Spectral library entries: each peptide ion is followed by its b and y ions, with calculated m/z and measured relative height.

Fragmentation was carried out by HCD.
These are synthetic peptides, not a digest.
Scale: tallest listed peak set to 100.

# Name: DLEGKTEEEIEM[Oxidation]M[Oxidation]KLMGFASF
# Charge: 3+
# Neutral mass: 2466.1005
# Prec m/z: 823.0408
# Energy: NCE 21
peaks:
166.086 | 82% [y1]; 229.118 | 14% [b2]; 253.118 | 100% [y2]; 324.155 | 27% [y3]; 516.230 | 8% [b9++]
528.245 | 16% [y5]; 637.293 | 8% [b11++]; 773.368 | 16% [b7]; 904.918 | 23% [b15++]; 970.438 | 57% [b16++]
998.949 | 34% [b17++]; 1031.453 | 17% [b9]; 1055.481 | 11% [y18++]; 1072.483 | 50% [b18++]; 1108.002 | 75% [b19++]
1144.537 | 10% [b10]; 1151.518 | 37% [b20++]
//

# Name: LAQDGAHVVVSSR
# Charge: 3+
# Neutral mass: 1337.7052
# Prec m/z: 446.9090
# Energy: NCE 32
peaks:
175.119 | 10% [y1]; 185.128 | 26% [b2]; 262.151 | 4% [y2]; 313.187 | 1% [b3]; 347.169 | 3% [b7++]
349.183 | 28% [y3]; 392.227 | 35% [y7++]; 427.746 | 5% [y8++]; 428.214 | 1% [b4]; 446.238 | 5% [b9++]
448.251 | 44% [y4]; 456.257 | 30% [y9++]; 513.770 | 35% [y10++]; 547.320 | 100% [y5]; 577.799 | 15% [y11++]
582.804 | 2% [b12++]; 613.318 | 59% [y12++]; 646.388 | 67% [y6]; 693.331 | 2% [b7]; 783.447 | 31% [y7]
854.484 | 5% [y8]; 911.506 | 14% [y9]; 1026.533 | 18% [y10]
//

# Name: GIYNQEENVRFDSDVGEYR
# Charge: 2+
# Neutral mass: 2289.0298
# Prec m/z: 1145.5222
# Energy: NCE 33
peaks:
175.119 | 18% [y1]; 334.176 | 2% [b3]; 338.182 | 51% [y2]; 448.219 | 2% [b4]; 524.246 | 7% [y4]
576.278 | 2% [b5]; 623.315 | 100% [y5]; 728.844 | 16% [y12++]; 793.366 | 15% [y13++]; 825.374 | 60% [y7]
834.363 | 3% [b7]; 834.368 | 3% [b14++]; 857.887 | 2% [y14++]; 921.916 | 2% [y15++]; 940.401 | 8% [y8]
1087.469 | 12% [y9]; 1203.575 | 6% [b10]; 1465.671 | 28% [b12]; 1667.730 | 25% [b14]
//

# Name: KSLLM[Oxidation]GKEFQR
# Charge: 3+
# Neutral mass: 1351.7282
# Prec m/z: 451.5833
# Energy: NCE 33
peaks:
175.119 | 36% [y1]; 216.134 | 4% [b2]; 303.178 | 12% [y2]; 329.218 | 2% [b3]; 354.195 | 6% [y5++]
382.706 | 11% [y6++]; 442.302 | 9% [b4]; 450.246 | 58% [y3]; 452.252 | 9% [b8++]; 456.224 | 44% [y7++]
512.766 | 53% [y8++]; 569.308 | 21% [y9++]; 579.289 | 100% [y4]; 589.338 | 2% [b5]; 589.816 | 2% [b10++]
612.824 | 67% [y10++]; 646.359 | 2% [b6]; 707.383 | 17% [y5]; 764.405 | 82% [y6]; 911.440 | 22% [y7]
1024.524 | 8% [y8]
//

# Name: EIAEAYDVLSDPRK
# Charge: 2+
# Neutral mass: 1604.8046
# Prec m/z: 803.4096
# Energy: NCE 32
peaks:
147.113 | 2% [y1]; 243.134 | 9% [b2]; 314.171 | 7% [b3]; 400.267 | 100% [y3]; 443.214 | 6% [b4]
514.251 | 3% [b5]; 602.326 | 7% [y5]; 646.828 | 2% [y11++]; 682.346 | 3% [y12++]; 715.410 | 14% [y6]
738.888 | 2% [y13++]; 814.478 | 12% [y7]; 891.409 | 2% [b8]; 929.505 | 22% [y8]; 1092.568 | 20% [y9]
1163.605 | 14% [y10]; 1292.648 | 5% [y11]; 1363.685 | 10% [y12]
//

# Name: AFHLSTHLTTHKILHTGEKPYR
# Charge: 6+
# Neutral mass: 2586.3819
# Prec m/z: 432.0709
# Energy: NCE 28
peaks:
175.119 | 25% [y1]; 218.121 | 26% [y3++]; 219.113 | 18% [b2]; 284.152 | 12% [y7+++]; 338.182 | 25% [y2]
356.172 | 25% [b3]; 375.201 | 37% [y6++]; 397.701 | 11% [b7++]; 405.228 | 12% [y10+++]; 425.725 | 58% [y7++]
435.235 | 100% [y3]; 447.926 | 16% [y11+++]; 469.256 | 8% [b4]; 494.254 | 30% [y8++]; 527.295 | 17% [y13+++]
550.796 | 29% [y9++]; 555.291 | 13% [b10++]; 556.288 | 12% [b5]; 560.978 | 21% [y14+++]; 563.330 | 17% [y4]
598.672 | 17% [y15+++]; 607.338 | 33% [y10++]; 749.394 | 18% [y6]; 850.442 | 9% [y7]
//

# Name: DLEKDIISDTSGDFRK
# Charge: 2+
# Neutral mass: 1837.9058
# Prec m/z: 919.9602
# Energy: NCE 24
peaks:
147.113 | 5% [y1]; 229.118 | 15% [b2]; 303.214 | 7% [y2]; 358.161 | 20% [b3]; 450.282 | 100% [y3]
486.256 | 11% [b4]; 601.283 | 61% [b5]; 622.331 | 12% [y5]; 677.336 | 7% [y12++]; 709.363 | 14% [y6]
714.367 | 56% [b6]; 741.383 | 68% [y13++]; 805.905 | 54% [y14++]; 810.410 | 73% [y7]; 827.451 | 48% [b7]
846.907 | 38% [b15++]; 862.447 | 82% [y15++]; 914.483 | 13% [b8]; 925.437 | 30% [y8]; 1012.469 | 92% [y9]
1029.510 | 52% [b9]; 1125.553 | 72% [y10]; 1238.638 | 39% [y11]; 1353.664 | 38% [y12]; 1389.638 | 43% [b13]
1481.759 | 7% [y13]
//

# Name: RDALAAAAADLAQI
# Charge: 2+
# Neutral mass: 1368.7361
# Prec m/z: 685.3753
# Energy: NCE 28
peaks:
132.102 | 2% [y1]; 260.160 | 47% [y2]; 272.135 | 1% [b2]; 331.198 | 15% [y3]; 335.188 | 11% [b7++]
343.172 | 1% [b3]; 370.706 | 39% [b8++]; 406.225 | 30% [b9++]; 444.282 | 3% [y4]; 456.257 | 7% [b4]
463.738 | 77% [b10++]; 520.280 | 62% [b11++]; 527.294 | 13% [b5]; 555.799 | 29% [b12++]; 559.309 | 2% [y5]
598.331 | 19% [b6]; 619.828 | 3% [b13++]; 630.346 | 2% [y6]; 669.368 | 33% [b7]; 701.383 | 2% [y7]
740.405 | 23% [b8]; 772.420 | 1% [y8]; 811.442 | 18% [b9]; 843.457 | 1% [y9]; 914.494 | 1% [y10]
926.469 | 100% [b10]; 1039.553 | 42% [b11]; 1110.590 | 77% [b12]; 1238.649 | 6% [b13]
//

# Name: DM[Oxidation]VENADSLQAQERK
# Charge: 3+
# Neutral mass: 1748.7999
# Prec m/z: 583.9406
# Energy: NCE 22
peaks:
147.113 | 1% [y1]; 263.070 | 41% [b2]; 303.214 | 1% [y2]; 316.180 | 1% [y5++]; 362.138 | 10% [b3]
380.209 | 1% [y6++]; 432.257 | 1% [y3]; 436.751 | 1% [y7++]; 480.267 | 3% [y8++]; 491.181 | 3% [b4]
537.781 | 4% [y9++]; 560.315 | 1% [y4]; 573.299 | 8% [y10++]; 605.224 | 1% [b5]; 630.321 | 24% [y11++]
676.261 | 1% [b6]; 694.842 | 68% [y12++]; 744.376 | 100% [y13++]; 759.411 | 1% [y6]; 791.288 | 1% [b7]
802.354 | 1% [b14++]; 872.495 | 1% [y7]; 878.320 | 1% [b8]; 959.527 | 1% [y8]; 991.404 | 1% [b9]
1074.554 | 1% [y9]; 1119.462 | 1% [b10]; 1259.634 | 1% [y11]
//

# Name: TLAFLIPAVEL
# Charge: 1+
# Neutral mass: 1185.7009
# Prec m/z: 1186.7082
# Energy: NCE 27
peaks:
215.139 | 3% [b2]; 286.176 | 9% [b3]; 360.213 | 7% [y3]; 433.245 | 19% [b4]; 528.303 | 100% [y5]
546.329 | 42% [b5]; 641.387 | 24% [y6]; 659.413 | 14% [b6]
//

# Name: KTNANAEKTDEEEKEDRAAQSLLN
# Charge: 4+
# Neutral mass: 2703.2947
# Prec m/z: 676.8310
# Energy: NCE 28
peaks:
133.061 | 100% [y1]; 230.150 | 3% [b2]; 246.145 | 29% [y2]; 344.193 | 2% [b3]; 537.265 | 4% [b10++]
600.310 | 3% [b6]; 601.786 | 3% [b11++]; 666.307 | 6% [b12++]; 711.001 | 4% [b19+++]; 729.353 | 4% [b7]
730.829 | 6% [b13++]; 753.688 | 20% [b20+++]; 782.698 | 86% [b21+++]; 794.876 | 5% [b14++]; 820.393 | 77% [b22+++]
858.088 | 34% [b23+++]; 859.397 | 5% [b15++]; 859.407 | 5% [y23+++]; 1173.544 | 5% [b21++]; 1230.086 | 6% [b22++]
//

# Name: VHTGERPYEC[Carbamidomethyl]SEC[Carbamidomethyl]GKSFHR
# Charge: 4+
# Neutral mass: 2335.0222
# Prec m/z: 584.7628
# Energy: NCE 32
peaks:
175.119 | 21% [y1]; 237.135 | 57% [b2]; 312.178 | 7% [y2]; 338.182 | 5% [b3]; 366.201 | 6% [y6++]
446.216 | 22% [y7++]; 459.246 | 7% [y3]; 546.278 | 35% [y4]; 634.269 | 7% [y10++]; 666.956 | 24% [y16+++]
698.790 | 3% [y11++]; 700.639 | 100% [y17+++]; 731.395 | 15% [y6]; 746.325 | 9% [y18+++]; 803.325 | 4% [b13++]
828.848 | 8% [y13++]; 891.425 | 12% [y7]; 1020.468 | 4% [y8]; 1107.500 | 3% [y9]
//